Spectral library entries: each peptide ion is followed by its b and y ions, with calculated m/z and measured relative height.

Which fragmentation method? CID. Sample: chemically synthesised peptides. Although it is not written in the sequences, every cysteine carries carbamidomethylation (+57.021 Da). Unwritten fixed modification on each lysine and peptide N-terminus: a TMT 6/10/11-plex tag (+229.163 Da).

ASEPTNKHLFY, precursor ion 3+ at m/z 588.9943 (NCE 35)
329.150 25 y(2)+
442.234 999 y(3)+
517.282 187 b(3)+
525.800 25 y(6)++
579.293 75 y(4)+
593.845 137 b(7)++
624.851 162 y(8)++
662.375 387 b(8)++
715.382 25 b(5)+
718.917 112 b(9)++
829.425 12 b(6)+

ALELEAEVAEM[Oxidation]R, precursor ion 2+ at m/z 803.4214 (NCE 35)
543.334 999 b(3)+
785.461 999 b(5)+
985.540 999 b(7)+
1084.609 500 b(8)+
1284.688 999 b(10)+

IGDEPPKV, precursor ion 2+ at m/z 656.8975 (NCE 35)
343.254 70 b(1)+
400.276 30 b(2)+
475.344 40 y(2)+
515.303 999 b(3)+
572.397 90 y(3)+
598.358 220 b(7)++
644.345 370 b(4)+
669.450 539 y(4)+
741.398 10 b(5)+
798.492 450 y(5)+
913.519 40 y(6)+
970.541 120 y(7)+

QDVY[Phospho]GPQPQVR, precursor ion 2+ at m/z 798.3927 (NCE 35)
274.187 40 y(2)+
358.229 250 b(1)+
402.246 20 y(3)+
473.256 999 b(2)+
499.299 899 y(4)+
572.324 260 b(3)+
627.357 10 y(5)+
724.410 130 y(6)+
781.432 330 y(7)+
815.354 170 b(4)+
872.375 140 b(5)+
969.428 30 b(6)+
1024.461 240 y(8)+
1097.487 909 b(7)+
1123.530 619 y(9)+
1194.539 10 b(8)+
1238.557 220 y(10)+
1322.598 70 b(9)+
1421.666 120 b(10)+

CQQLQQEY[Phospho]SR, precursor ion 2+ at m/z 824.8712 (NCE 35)
262.151 40 y(2)+
390.201 360 b(1)+
445.674 20 y(6)++
502.216 20 y(7)++
505.181 470 y(3)+
518.259 350 b(2)+
566.245 10 y(8)++
630.274 40 y(9)++
634.223 220 y(4)+
646.318 799 b(3)+
759.402 999 b(4)+
762.282 310 y(5)+
887.461 879 b(5)+
890.340 30 y(6)+
1003.424 529 y(7)+
1015.519 529 b(6)+
1131.483 20 y(8)+
1144.562 709 b(7)+
1259.542 10 y(9)+
1387.591 130 b(8)+
1474.624 190 b(9)+

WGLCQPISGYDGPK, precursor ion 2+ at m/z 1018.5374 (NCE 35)
376.276 170 y(1)+
416.250 70 b(1)+
473.328 140 y(2)+
530.350 999 y(3)+
586.355 110 b(3)+
645.377 60 y(4)+
746.386 150 b(4)+
808.440 30 y(5)+
865.462 110 y(6)+
874.444 410 b(5)+
952.494 190 y(7)+
971.497 30 b(6)+
1065.578 20 y(8)+
1084.581 170 b(7)+
1162.631 420 y(9)+
1171.613 110 b(8)+
1228.635 40 b(9)+
1290.689 40 y(10)+
1391.698 80 b(10)+
1450.720 80 y(11)+
1506.725 959 b(11)+
1563.746 70 b(12)+
1620.825 90 y(13)+